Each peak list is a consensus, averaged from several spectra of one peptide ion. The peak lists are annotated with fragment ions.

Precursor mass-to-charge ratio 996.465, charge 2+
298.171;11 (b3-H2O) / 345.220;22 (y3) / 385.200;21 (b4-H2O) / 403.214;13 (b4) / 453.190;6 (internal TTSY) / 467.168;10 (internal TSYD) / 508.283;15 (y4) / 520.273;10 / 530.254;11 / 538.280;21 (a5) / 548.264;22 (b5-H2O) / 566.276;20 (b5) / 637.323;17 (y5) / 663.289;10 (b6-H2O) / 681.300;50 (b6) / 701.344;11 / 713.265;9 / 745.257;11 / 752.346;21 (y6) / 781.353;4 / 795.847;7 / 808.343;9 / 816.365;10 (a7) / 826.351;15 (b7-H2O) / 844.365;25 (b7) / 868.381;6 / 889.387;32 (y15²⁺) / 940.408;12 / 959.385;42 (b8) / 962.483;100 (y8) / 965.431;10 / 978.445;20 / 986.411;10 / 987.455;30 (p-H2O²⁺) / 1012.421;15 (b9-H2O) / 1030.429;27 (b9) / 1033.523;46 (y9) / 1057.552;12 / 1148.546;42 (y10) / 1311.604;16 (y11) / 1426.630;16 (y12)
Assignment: ITTSYDYDAPIDEYGLR
Confidence: almost certain, 99%
Alternative assignments: n/a
Modifications: none
Explained intensity: 83%

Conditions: Taxonomy: Zea mays. Peptides were fragmented with CID.